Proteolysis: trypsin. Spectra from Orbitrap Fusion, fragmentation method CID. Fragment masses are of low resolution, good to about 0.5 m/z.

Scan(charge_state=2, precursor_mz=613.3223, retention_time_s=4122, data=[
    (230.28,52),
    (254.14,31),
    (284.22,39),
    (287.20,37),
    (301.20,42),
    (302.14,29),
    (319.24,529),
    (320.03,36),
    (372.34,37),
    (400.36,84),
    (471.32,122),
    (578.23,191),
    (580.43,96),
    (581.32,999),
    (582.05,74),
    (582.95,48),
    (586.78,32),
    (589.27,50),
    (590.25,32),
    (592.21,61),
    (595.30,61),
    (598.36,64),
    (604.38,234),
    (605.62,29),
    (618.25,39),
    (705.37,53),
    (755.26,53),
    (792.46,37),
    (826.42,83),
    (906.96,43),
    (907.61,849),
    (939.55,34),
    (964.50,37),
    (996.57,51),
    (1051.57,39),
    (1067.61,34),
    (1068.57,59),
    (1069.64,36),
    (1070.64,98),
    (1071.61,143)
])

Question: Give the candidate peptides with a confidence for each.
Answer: [TMT6plex]-GLAFSSDGSR (99%)

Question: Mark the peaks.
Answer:
b1	287.20
y3-18	301.20
y3	319.24
a2	372.34
b2	400.36
b3	471.32
parent-18^2	604.38
b5	705.37
b6	792.46
y8	826.42
b7	907.61
y9	939.55
b8	964.50
b9	1051.57